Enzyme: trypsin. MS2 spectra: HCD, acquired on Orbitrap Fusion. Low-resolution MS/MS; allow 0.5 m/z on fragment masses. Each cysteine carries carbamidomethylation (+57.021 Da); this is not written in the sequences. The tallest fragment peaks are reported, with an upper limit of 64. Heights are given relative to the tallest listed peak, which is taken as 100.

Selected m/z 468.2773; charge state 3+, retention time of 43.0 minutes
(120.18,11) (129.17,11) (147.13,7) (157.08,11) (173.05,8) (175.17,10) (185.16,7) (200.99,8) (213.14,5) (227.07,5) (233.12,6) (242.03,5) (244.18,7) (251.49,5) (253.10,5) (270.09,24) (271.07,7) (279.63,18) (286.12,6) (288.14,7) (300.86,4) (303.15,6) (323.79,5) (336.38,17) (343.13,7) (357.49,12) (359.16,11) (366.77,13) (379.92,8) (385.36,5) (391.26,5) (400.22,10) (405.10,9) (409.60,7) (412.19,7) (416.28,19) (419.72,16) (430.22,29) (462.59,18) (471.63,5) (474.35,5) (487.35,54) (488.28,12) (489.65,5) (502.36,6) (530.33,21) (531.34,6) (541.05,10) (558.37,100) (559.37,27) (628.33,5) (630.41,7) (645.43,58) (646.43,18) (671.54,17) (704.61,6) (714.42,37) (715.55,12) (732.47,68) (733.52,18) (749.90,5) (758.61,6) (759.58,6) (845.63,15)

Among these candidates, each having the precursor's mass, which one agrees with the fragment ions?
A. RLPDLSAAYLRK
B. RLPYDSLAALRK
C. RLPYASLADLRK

B

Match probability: 0.99
What each peak is: 147.13 y1 +K | 303.15 y2 +R | 416.28 y3 +L | 487.35 y4 +A | 558.37 y5 +A | 279.63 y5^2+ | 671.54 y6 +L | 336.38 y6^2+ | 758.61 y7 +S | 379.92 y7^2+ | 270.09 b2 +RL | 530.33 b4 +PY | 645.43 b5 +D | 732.47 b6 +S | 366.77 b6^2+ | 845.63 b7 +L | 419.72 b11^3+ | 628.33 b5-NH3 | 714.42 b6-H2O | 129.17 a1 or y1-H2O | 462.59 precursor-H2O^3+ | 488.28 y4 13C | 531.34 b4 13C | 559.37 y5 13C | 646.43 b5 13C | 715.55 b6-H2O 13C | 733.52 b6 13C